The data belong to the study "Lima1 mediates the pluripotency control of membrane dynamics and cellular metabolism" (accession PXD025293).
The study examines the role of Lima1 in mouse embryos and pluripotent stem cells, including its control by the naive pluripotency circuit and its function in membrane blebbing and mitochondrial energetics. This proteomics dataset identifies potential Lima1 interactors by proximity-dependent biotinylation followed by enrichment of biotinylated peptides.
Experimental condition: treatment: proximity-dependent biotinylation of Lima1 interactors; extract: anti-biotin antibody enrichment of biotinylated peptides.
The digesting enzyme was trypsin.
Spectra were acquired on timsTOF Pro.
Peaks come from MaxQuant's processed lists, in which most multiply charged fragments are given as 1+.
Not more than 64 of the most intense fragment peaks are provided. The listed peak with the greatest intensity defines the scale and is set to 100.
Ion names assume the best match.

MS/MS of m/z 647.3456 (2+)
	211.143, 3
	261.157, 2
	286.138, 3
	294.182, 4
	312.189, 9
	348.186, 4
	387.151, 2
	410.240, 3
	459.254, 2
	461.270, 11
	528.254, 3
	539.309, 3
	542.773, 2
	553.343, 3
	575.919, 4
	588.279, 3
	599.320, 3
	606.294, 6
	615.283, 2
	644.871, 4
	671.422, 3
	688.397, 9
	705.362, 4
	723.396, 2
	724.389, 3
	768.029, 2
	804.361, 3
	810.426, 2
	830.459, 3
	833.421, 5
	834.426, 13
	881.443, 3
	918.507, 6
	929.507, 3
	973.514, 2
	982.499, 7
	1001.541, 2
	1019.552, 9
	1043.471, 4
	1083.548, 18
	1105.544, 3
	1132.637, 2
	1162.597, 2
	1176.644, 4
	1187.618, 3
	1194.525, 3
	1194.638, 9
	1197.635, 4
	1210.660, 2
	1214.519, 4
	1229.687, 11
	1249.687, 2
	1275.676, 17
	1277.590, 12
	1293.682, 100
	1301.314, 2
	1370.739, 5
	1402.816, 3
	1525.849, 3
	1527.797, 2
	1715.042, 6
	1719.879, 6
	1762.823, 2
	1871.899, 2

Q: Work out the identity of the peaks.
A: 261.157 y2 +NK, 348.186 y3 +S, 461.270 y4 +L, 688.397 y6 +VQ, 982.499 y8 +FM(ox), 1083.548 y9 +T, 211.143 b2 +PL, 312.189 b3 +T, 459.254 b4 +F, 606.294 b5 +M(ox), 705.362 b6 +V, 833.421 b7 +Q, 918.507 y8-CH4SO, 1019.552 y9-CH4SO, 1132.637 y10-CH4SO, 294.182 b3-H2O, 588.279 b5-H2O, 1293.682 p

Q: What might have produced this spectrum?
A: PLTFM(ox)VQLSNK (99%)

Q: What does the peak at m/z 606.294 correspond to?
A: The m/z 606.294 peak is b5, meaning the first 5 residues (PLTFM), charge 1+.

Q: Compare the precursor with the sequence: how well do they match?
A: m/z (calc) = 647.3472; error = -2.5 ppm.

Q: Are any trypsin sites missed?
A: No.

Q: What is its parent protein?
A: DNA polymerase alpha catalytic subunit (Pola1, P33609), residues 1323 to 1333.